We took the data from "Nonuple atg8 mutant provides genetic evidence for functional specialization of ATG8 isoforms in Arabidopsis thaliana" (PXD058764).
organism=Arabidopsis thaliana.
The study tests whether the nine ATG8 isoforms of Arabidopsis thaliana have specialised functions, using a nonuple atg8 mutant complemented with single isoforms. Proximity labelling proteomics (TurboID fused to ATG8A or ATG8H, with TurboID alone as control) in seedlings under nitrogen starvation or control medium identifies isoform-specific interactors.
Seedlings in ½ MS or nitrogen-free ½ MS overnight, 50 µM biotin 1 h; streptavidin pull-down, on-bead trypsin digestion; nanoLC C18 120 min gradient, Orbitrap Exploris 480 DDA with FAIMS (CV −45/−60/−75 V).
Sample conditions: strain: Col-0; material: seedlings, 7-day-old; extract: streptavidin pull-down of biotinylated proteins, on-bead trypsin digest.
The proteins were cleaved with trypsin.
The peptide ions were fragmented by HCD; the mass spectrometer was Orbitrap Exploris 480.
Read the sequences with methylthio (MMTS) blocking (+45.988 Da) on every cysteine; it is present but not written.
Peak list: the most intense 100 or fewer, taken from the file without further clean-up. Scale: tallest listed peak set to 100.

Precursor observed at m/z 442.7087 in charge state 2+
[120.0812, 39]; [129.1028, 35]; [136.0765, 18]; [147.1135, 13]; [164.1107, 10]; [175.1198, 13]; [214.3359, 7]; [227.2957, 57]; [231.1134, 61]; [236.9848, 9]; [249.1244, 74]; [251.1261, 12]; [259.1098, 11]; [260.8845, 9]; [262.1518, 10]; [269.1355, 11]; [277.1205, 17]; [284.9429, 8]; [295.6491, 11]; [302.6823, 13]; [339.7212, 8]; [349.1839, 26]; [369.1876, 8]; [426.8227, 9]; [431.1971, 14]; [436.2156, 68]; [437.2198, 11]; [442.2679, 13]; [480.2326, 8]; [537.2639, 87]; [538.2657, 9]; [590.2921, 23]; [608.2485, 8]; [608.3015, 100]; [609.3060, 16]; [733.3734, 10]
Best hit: EFATSSSR
How sure: 99%
Mods: none
Molecular formula: C36H57N11O15
Matched intensity: 64%
Labelled peaks: 120.08 immonium F; 175.12 y_1+; 249.12 a_2+; 259.11 b_2-H2O+; 262.15 y_2+; 269.14 y_5++; 277.12 b_2+; 295.65 y_6-H2O++; 349.18 y_3+; 369.19 y_7-H2O++; 431.20 b_4-H2O+; 436.22 y_4+; 437.22 y_4+ M+1; 537.26 y_5+; 538.27 y_5+ M+1; 590.29 y_6-H2O+; 608.30 y_6+; 609.31 y_6+ M+1